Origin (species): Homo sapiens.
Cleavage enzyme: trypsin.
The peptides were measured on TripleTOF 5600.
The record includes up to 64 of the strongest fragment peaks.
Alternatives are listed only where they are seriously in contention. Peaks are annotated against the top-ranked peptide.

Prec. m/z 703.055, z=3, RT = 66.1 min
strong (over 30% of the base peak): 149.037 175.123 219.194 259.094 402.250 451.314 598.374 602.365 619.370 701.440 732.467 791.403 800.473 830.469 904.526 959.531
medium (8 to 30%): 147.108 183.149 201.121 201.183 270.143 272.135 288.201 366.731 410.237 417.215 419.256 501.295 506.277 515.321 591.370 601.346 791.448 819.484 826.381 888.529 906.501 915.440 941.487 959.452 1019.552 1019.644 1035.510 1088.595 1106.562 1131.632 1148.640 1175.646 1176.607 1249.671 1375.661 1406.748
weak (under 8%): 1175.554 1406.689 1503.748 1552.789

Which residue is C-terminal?
Arginine (R).

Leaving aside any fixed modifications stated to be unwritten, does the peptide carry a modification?
Affirmative: an iTRAQ 8-plex tag on the N-terminus.

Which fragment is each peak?
- 402.250: y3
- 515.321: y4
- 602.365: y5
- 701.440: y6
- 830.469: y7
- 959.531: y8
- 419.256: b1
- 619.370: b3
- 732.467: b4
- 819.484: b5
- 1148.640: b8
- 1406.748: b10
- 272.135: y2-NH3
- 941.487: y8-H2O
- 1131.632: b8-NH3
- 591.370: a3
- 259.094: internal EE

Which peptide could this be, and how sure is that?
(+304.21)-NSLISSLEEEVSILNR
Chance of being right: 99%